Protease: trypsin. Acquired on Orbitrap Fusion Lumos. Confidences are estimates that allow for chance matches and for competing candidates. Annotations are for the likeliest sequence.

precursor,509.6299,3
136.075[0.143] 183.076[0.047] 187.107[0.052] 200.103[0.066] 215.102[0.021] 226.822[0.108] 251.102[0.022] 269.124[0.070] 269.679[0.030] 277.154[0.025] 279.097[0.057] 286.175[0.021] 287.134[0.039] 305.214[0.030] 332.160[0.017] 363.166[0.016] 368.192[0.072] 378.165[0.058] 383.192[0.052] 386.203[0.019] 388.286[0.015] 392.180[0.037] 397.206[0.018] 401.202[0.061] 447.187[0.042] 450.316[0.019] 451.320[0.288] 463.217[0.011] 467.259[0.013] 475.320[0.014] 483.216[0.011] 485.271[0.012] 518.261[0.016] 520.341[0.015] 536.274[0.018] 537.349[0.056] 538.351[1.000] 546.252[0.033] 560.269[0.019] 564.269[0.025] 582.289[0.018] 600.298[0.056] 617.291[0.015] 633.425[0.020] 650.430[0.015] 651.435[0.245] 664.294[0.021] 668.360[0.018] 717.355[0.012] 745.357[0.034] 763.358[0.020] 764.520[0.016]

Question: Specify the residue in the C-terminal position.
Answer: K, lysine.

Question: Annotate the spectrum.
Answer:
m/z 451.320: y1
m/z 538.351: y2
m/z 269.679: y2(2+)
m/z 651.435: y3
m/z 764.520: y4
m/z 200.103: b2
m/z 287.134: b3
m/z 386.203: b4
m/z 485.271: b5
m/z 600.298: b6
m/z 763.358: b7
m/z 520.341: y2-18
m/z 633.425: y3-18
m/z 183.076: b2-17
m/z 269.124: b3-18
m/z 368.192: b4-18
m/z 467.259: b5-18
m/z 582.289: b6-18
m/z 745.357: b7-18
m/z 187.107: int(SV)
m/z 215.102: int(VD)
m/z 251.102: int(DY-28)
m/z 277.154: int(YL)
m/z 279.097: int(DY)
m/z 286.175: int(SVV)
m/z 378.165: int(VDY)
m/z 392.180: int(DYL)
m/z 401.202: int(SVVD)
m/z 136.075: imm(Y)
m/z 305.214: cleaved tag

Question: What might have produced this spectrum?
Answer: AQSVVDYLISK[+304.2071] (prob. 99%)

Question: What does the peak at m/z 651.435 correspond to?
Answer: m/z 651.435: y3, the last 3 residues (ISK), charge 1+.

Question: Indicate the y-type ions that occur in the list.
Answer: y1, y2, y3 and y4.